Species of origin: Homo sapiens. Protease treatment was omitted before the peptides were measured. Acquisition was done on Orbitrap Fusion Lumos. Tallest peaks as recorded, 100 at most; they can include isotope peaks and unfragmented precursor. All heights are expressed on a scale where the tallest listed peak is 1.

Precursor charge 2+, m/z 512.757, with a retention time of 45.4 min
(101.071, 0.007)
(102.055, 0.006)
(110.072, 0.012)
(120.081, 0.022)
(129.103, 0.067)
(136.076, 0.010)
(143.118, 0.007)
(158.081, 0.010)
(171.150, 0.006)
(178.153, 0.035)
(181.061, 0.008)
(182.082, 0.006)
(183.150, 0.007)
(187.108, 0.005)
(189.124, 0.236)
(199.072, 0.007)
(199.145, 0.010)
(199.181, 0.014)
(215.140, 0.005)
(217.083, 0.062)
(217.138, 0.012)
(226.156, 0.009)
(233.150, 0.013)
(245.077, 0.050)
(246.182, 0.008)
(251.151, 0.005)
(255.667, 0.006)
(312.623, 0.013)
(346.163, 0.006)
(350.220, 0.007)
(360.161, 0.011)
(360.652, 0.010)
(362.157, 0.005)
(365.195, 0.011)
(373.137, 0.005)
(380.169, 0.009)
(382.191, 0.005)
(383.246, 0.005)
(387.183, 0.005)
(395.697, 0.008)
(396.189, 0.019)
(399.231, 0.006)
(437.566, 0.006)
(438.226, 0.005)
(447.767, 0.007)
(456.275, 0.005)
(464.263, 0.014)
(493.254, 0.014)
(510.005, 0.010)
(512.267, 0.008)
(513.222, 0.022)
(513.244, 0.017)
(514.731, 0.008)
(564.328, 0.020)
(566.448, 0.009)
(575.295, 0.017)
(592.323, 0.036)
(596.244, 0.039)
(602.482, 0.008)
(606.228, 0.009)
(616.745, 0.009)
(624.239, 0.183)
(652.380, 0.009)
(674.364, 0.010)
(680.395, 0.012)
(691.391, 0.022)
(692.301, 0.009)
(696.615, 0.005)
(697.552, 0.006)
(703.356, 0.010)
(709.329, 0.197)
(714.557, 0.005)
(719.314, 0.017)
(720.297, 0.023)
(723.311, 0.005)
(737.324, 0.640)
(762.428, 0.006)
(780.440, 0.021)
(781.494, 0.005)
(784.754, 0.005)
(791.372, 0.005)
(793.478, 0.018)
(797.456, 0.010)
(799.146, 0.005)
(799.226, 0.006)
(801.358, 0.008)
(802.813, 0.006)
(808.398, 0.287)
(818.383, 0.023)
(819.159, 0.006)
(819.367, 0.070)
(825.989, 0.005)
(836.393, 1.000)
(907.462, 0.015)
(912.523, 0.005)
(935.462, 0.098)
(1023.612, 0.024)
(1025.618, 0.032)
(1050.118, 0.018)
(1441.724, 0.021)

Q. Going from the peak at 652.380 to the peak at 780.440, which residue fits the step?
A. The step is 128.060; glutamine (Q) has residue mass 128.059 and matches it.

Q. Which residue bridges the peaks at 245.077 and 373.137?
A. The gap amounts to 128.060; the matching residue is glutamine (Q) at residue mass 128.059.

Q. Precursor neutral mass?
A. Computed: 1023.499 Da. Method: (m/z − 1.00728) × 2.

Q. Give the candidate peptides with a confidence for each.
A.
* DEQNHLVVA (99%)

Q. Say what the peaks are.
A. 189.124 (y2 +VA), 652.380 (y6), 780.440 (y7 +Q), 245.077 (b2 +DE), 373.137 (b3 +Q), 624.239 (b5 +NH), 312.623 (b5^2+), 737.324 (b6 +L), 836.393 (b7 +V), 935.462 (b8 +V), 606.228 (b5-H2O), 719.314 (b6-H2O), 720.297 (b6-NH3), 360.161 (b6-H2O^2+), 360.652 (b6-NH3^2+), 818.383 (b7-H2O), 819.367 (b7-NH3), 217.083 (a2), 596.244 (a5), 709.329 (a6), 808.398 (a7), 907.462 (a8), 171.150 (int VV-CO), 199.145 (int VV), 251.151 (int HL), 350.220 (int HLV), 365.195 (int NHL), 380.169 (int QNH), 464.263 (int NHLV), 493.254 (int QNHL), 101.071 (immonium Q), 102.055 (immonium E), 110.072 (immonium H)

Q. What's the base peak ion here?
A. m/z 836.393 is b7: the first 7 residues (DEQNHLV), charge 1+.

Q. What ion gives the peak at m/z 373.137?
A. The signal at m/z 373.137 corresponds to b3, namely the first 3 residues (DEQ), charge 1+.